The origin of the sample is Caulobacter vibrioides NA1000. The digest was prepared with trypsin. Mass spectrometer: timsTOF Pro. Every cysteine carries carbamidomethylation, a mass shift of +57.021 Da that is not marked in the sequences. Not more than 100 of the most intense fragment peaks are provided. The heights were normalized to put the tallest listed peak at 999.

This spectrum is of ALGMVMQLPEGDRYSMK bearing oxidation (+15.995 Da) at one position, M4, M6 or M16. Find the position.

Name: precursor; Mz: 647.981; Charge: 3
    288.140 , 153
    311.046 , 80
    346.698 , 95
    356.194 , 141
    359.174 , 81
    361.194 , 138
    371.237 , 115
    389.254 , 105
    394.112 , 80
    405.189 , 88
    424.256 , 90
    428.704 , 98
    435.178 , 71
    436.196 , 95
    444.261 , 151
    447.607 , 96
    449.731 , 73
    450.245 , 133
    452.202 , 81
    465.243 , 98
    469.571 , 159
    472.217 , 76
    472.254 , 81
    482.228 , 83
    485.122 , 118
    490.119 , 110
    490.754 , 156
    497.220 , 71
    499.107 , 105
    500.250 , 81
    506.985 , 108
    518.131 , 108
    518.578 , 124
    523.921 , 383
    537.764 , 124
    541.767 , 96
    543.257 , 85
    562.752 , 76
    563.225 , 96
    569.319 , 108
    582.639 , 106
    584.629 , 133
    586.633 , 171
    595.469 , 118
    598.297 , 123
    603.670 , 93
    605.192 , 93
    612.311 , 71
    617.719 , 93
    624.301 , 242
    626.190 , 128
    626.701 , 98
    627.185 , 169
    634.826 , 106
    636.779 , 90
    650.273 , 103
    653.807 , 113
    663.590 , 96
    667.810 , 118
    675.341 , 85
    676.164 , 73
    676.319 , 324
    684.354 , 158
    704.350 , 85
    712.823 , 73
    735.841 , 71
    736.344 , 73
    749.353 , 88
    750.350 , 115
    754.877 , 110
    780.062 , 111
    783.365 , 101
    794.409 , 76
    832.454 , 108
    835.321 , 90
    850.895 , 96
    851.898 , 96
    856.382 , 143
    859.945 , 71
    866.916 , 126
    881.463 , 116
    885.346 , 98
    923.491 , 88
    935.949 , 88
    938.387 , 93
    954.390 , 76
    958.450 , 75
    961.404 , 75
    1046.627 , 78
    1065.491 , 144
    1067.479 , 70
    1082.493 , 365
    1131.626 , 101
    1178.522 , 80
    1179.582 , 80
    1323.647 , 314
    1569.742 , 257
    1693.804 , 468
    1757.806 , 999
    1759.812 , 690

Checked against b(5) at 472.254, y(12)++ at 735.841 and y(13) at 1569.742: M6 fits, no fit for M4. There is a fit between y(5) at 684.354, y(9) at 1082.493 and y(11) at 1323.647 and M6, and none between y(5) at 684.354, y(9) at 1082.493 and y(11) at 1323.647 and M16. The site turns out to be M6: ALGMVM[Oxidation]QLPEGDRYSMK.

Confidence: 98%
Ions assigned:
1757.806 → y(15)
1693.804 → y(15)-CH4SO
1082.493 → y(9)
1323.647 → y(11)
1569.742 → y(13)
624.301 → y(16)+++
684.354 → y(5)
288.140 → GMV internal
598.297 → y(10)++
653.807 → y(11)-NH3++
428.704 → y(7)++
850.895 → y(14)++
935.949 → y(16)++
472.254 → b(5)
736.344 → y(12)++ isotope
735.841 → y(12)++